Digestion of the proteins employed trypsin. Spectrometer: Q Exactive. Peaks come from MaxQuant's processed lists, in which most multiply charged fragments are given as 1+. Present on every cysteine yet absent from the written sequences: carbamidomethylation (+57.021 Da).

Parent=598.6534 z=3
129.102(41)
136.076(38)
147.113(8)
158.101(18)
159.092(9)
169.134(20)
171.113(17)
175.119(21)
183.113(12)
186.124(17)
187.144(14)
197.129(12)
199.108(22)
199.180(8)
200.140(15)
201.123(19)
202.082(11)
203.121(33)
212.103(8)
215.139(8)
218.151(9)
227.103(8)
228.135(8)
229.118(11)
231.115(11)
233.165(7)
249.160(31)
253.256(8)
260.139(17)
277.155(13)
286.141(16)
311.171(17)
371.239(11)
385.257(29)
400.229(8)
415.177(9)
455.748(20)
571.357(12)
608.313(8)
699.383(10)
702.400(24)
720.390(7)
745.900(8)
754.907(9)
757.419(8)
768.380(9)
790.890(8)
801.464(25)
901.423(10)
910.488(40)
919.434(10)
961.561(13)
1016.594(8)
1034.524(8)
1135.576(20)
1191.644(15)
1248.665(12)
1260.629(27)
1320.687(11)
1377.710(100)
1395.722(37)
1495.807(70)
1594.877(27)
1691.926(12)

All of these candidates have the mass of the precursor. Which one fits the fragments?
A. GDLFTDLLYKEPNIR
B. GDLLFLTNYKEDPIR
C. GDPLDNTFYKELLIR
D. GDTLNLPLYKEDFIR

B.

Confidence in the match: confident, 99%
Fragment ions:
136.076 → Y immonium
175.119 → y1
286.141 → b3
385.257 → y3
745.900 → y12-H2O++
754.907 → y12++
757.419 → y6
1034.524 → y8
1135.576 → y9
1248.665 → y10
1377.710 → y11-H2O
1395.722 → y11